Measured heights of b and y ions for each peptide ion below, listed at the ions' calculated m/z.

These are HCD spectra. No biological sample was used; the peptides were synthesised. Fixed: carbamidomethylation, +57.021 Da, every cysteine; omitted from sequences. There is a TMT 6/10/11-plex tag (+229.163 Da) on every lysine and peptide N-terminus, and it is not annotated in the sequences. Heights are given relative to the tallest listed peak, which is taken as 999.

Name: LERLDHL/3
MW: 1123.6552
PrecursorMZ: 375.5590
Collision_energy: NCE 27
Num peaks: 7
132.102 70 y1+
269.161 20 y2+
314.703 20 b3++
371.245 20 b4++
428.758 999 b5++
497.288 280 b6++
856.509 30 b5+

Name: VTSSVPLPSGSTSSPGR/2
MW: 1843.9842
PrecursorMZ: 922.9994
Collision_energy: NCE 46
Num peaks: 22
175.119 460 y1+
232.140 30 y2+
329.193 470 y3+
329.239 899 b1+
416.225 160 y4+
430.286 480 b2+
503.257 130 y5+
517.318 749 b3+
604.350 999 b4+
691.337 50 y7+
703.419 410 b5+
748.358 70 y8+
800.472 40 b6+
835.390 70 y9+
913.556 50 b7+
932.443 160 y10+
1045.527 30 y11+
1142.580 180 y12+
1241.648 20 y13+
1328.680 20 y14+
1415.713 20 y15+
1516.760 10 y16+

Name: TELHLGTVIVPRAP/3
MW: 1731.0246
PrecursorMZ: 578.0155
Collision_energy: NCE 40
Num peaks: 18
116.071 30 y1+
331.218 30 b1+
343.209 20 y3+
355.705 490 b4++
412.247 70 b5++
440.262 240 y4+
440.758 140 b6++
460.260 470 b2+
491.282 40 b7++
539.330 160 y5+
540.816 20 b8++
573.345 999 b3+
652.414 260 y6+
710.403 200 b4+
751.482 110 y7+
852.530 100 y8+
909.552 380 y9+
1022.636 110 y10+

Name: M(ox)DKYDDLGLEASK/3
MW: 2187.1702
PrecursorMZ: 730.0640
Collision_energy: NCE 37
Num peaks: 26
232.158 26 y2++
376.276 506 y1+
377.206 78 b1+
425.249 39 b3++
463.308 700 y2+
492.233 91 b2+
506.781 26 b4++
534.345 999 y3+
564.294 234 b5++
621.807 532 b6++
663.387 804 y4+
678.349 78 b7++
706.860 208 b8++
763.402 91 b9++
776.472 246 y5+
827.924 104 b10++
833.493 623 y6+
848.980 389 y11++
849.490 246 b3+
863.442 39 b11++
906.493 285 y12++
946.577 675 y7+
1061.604 376 y8+
1176.631 78 y9+
1339.694 52 y10+
1812.909 39 b12+

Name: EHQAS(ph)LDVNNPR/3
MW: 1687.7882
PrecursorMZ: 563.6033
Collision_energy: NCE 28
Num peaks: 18
175.119 120 y1+
248.639 50 b2++
272.172 220 y2+
300.167 20 y5++
312.669 999 b3++
348.187 589 b4++
359.213 90 b1+
386.215 90 y3+
496.272 889 b2+
500.258 400 y4+
545.742 280 b7++
595.276 30 b8++
599.326 470 y5+
624.330 190 b3+
695.367 60 b4+
714.353 629 y6+
827.437 130 y7+
994.435 50 y8+

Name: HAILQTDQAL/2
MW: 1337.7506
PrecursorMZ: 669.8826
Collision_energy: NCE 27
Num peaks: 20
132.102 50 y1+
203.139 80 y2+
331.198 70 y3+
367.229 60 b1+
396.750 210 b5++
438.266 200 b2+
446.225 30 y4+
447.274 130 b6++
504.787 569 b7++
547.272 50 y5+
551.350 370 b3+
568.817 999 b8++
604.335 909 b9++
664.434 340 b4+
675.331 30 y6+
788.415 20 y7+
792.493 310 b5+
893.541 90 b6+
1008.568 190 b7+
1136.626 40 b8+

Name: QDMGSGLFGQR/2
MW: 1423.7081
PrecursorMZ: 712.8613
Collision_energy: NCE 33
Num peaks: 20
175.119 639 y1+
303.178 40 y2+
358.229 430 b1+
360.199 110 y3+
473.256 999 b2+
507.267 70 y4+
604.296 160 b3+
620.352 50 y5+
661.318 110 b4+
677.373 70 y6+
748.350 110 b5+
764.405 50 y7+
805.371 430 b6+
821.426 190 y8+
918.455 509 b7+
952.467 669 y9+
1065.524 180 b8+
1067.494 310 y10+
1122.545 110 b9+
1250.604 110 b10+